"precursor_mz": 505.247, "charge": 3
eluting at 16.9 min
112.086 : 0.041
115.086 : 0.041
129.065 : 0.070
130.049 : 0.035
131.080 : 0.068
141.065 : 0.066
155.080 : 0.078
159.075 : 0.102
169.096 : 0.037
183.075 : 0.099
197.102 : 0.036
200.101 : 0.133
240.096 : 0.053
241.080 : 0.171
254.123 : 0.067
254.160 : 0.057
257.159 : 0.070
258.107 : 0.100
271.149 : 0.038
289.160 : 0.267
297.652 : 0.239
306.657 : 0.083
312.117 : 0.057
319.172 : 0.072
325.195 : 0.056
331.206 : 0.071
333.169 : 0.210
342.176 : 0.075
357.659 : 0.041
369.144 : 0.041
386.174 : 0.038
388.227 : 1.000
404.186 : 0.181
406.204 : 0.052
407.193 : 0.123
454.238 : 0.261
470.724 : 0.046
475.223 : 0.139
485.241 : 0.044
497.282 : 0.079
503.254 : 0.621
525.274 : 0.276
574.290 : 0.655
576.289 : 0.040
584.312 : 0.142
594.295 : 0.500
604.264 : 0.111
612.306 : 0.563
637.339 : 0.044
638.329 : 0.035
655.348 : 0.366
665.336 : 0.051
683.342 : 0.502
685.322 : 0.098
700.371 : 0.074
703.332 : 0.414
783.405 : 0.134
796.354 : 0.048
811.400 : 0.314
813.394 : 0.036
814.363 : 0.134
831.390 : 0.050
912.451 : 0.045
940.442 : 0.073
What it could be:
  RPAEASAQEADGGRV	0.99
Mods: none
Theoretical neutral mass: 1512.7281 Da
Intensity explained: 82%
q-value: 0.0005
Protein: Small ribosomal subunit protein bS6 (rpsF, A0A0K2G8Z5)
Stretches of unproven order: R1-P2, G13-V15
Assigned peaks: 112.086 is immonium R-NH3 | 131.080 is int AS-CO | 141.065 is int AS-H2O | 159.075 is int AS | 169.096 is int PA | 200.101 is int AQ | 240.096 is int QE-H2O | 254.160 is b2 | 257.159 is y2-NH3 | 258.107 is int QE | 271.149 is int GGR | 297.652 is b6-H2O^2 | 306.657 is b6^2 | 325.195 is b3 | 331.206 is y3 | 333.169 is b7-H2O^2 | 342.176 is b7^2 | 386.174 is int DGGR | 388.227 is y4 | 406.204 is b8^2 | 407.193 is y8-H2O^2 | 454.238 is b4 | 470.724 is b9^2 | 485.241 is y5-H2O | 497.282 is a5 | 503.254 is y5 | 525.274 is b5 | 574.290 is y6 | 584.312 is a6 | 594.295 is b6-H2O | 612.306 is b6 | 655.348 is a7 | 665.336 is b7-H2O | 683.342 is b7 | 685.322 is y7-H2O | 703.332 is y7 | 783.405 is a8 | 811.400 is b8 | 814.363 is y8-NH3 | 831.390 is y8 | 912.451 is a9 | 940.442 is b9

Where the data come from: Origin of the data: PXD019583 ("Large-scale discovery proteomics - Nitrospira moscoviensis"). The sample is from Nitrospira moscoviensis. Experimental condition: run type: fraction series; strain: M-1; genome: NZ_CP011801.1; material: cells; medium: NOB mineral salts medium with nitrite; setting: membrane bioreactor, steady state; extract: soluble protein fraction, high pH reversed-phase fractionated; fraction: high pH fraction 1. Peptides were produced with trypsin as the protease. The instrument used was Q Exactive.